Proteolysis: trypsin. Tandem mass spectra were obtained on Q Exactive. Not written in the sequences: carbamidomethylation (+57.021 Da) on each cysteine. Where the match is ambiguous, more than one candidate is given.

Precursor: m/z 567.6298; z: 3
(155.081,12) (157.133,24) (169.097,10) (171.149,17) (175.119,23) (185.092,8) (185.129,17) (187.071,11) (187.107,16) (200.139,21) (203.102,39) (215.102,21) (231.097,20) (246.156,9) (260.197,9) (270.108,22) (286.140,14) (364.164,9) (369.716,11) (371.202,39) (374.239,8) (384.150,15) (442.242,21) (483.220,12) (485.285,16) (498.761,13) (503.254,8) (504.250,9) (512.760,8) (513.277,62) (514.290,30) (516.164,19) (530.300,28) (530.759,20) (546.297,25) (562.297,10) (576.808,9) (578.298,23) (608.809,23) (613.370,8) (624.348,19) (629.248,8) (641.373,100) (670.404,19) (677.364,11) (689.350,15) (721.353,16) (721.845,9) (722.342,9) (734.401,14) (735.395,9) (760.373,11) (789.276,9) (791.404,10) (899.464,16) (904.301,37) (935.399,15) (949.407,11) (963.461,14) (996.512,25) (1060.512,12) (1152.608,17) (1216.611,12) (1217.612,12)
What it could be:
1. RVDAAKPGDNVGM[Oxidation]NIK [secure, 99%]
Mods: oxidation on M13 | Formula: C70H121N23O24S | Calculated mass: 1699.8676 Da | Precursor error: +0.0 ppm | Share of listed intensity explained: 49% | Backbone bonds with an ion: 10 of 15 | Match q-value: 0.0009 | Precursor neutral mass: 1699.868 Da | Residues whose order the peaks leave open: R1-D3, G8-D9, G12-M13, I15-K16
Explained peaks:
(155.081,12)(?) (157.133,24)(?) (169.097,10)(?) (171.149,17)(?) (175.119,23)(?) (185.092,8)(?) (185.129,17)(?) (187.071,11)(?) (187.107,16)(?) (200.139,21)(?) (203.102,39)(?) (215.102,21)(?) (231.097,20)(?) (246.156,9)(?) (260.197,9)(y2) (270.108,22)(int. PGD) (286.140,14)(int. VDA) (364.164,9)(?) (369.716,11)(b7++) (371.202,39)(b3) (374.239,8)(y3) (384.150,15)(int. PGDN) (442.242,21)(b4) (483.220,12)(int. PGDNV) (485.285,16)(a5) (498.761,13)(y10-CH4SO++) (503.254,8)(?) (504.250,9)(y4-NH3) (512.760,8)(b10++) (513.277,62)(b5) (514.290,30)(?) (516.164,19)(?) (530.300,28)(?) (530.759,20)(y10++) (546.297,25)(parent-CH4SO+++) (562.297,10)(b11++) (576.808,9)(?) (578.298,23)(y5) (608.809,23)(?) (613.370,8)(y6-CH4SO) (624.348,19)(b6-NH3) (629.248,8)(?) (641.373,100)(b6) (670.404,19)(?) (677.364,11)(y6) (689.350,15)(?) (721.353,16)(b14++) (721.845,9)(?) (722.342,9)(?) (734.401,14)(?) (735.395,9)(?) (760.373,11)(?) (789.276,9)(?) (791.404,10)(y7) (899.464,16)(y9-CH4SO) (904.301,37)(?) (935.399,15)(?) (949.407,11)(?) (963.461,14)(y9) (996.512,25)(y10-CH4SO) (1060.512,12)(y10) (1152.608,17)(?) (1216.611,12)(?) (1217.612,12)(?)